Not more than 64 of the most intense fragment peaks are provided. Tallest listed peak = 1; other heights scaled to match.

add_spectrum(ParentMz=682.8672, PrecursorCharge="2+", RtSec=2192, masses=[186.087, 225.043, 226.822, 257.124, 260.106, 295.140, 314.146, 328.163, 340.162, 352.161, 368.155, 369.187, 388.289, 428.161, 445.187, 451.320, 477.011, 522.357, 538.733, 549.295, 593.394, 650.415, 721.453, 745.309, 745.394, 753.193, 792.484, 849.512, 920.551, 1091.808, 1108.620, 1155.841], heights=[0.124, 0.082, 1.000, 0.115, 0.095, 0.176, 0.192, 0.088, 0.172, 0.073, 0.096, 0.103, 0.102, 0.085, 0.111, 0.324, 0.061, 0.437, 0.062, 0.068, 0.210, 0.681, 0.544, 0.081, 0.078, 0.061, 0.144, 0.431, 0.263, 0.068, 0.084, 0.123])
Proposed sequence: NAAGMAGAAGAAK(+304.21) - 0.99
Modifications: a TMTpro tag on K13; Calculated monoisotopic mass: 1363.7203 Da; Precursor mass error: -0.3 ppm; Matched intensity: 61%; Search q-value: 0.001; Neutral mass: 1363.720 Da; Order not fixed by the main ion series: N1-A2
Assigned peaks: 650.415 = y4, 721.453 = y5, 522.357 = y2, 849.512 = y7, 451.320 = y1, 920.551 = y8, 593.394 = y3, 314.146 = b4, 792.484 = y6, 186.087 = b2, 257.124 = b3, 445.187 = b5, 260.106 = internal AGM, 428.161 = b5-NH3, 1108.620 = y10

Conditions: The digesting enzyme was trypsin. Instrument = Orbitrap Fusion Lumos.